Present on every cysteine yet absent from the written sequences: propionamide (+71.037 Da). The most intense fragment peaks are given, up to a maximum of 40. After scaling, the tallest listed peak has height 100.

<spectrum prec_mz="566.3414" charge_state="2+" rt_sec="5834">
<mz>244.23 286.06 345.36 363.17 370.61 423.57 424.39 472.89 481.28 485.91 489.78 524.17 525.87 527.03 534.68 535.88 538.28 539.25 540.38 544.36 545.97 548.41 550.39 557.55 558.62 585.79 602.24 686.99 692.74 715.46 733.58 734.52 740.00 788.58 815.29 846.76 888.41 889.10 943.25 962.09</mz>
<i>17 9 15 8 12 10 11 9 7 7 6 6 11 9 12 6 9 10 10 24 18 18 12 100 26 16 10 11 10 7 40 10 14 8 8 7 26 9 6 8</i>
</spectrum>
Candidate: GLDIFKLTPK (prob. 0.99)
Mods: none; Elemental formula: C54H90N12O14; Mass error: -1.5 ppm; Explained intensity: 42%; Cleavages seen: 5 of 9; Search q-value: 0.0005; Stretches of unproven order: G1-L2, F5-L7, P9-K10
Peaks accounted for: 244.23 [y2]; 286.06 [b3]; 345.36 [y3]; 481.28 [y8^2]; 557.55 [precursor-H2O^2]; 715.46 [y6-H2O]; 733.58 [y6]; 734.52 [y6+i]; 846.76 [y7]; 888.41 [b8]

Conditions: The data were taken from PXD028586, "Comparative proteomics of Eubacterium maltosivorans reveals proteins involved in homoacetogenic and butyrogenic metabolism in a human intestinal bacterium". The biological material was derived from Eubacterium maltosivorans. Eubacterium maltosivorans, a human intestinal acetogen, was grown on lactate plus acetate, on H2/CO2, or on glucose to find proteins involved in lactate use and in the Wood-Ljungdahl pathway. Cell proteomes from each growth condition (three biological replicates each) were compared. Experimental condition: material: cells; time: late exponential phase. Enzyme used for proteolysis: trypsin. The peptide ions were fragmented by CID; the mass spectrometer was LTQ Orbitrap. Fragment masses are of low resolution, good to about 0.5 m/z.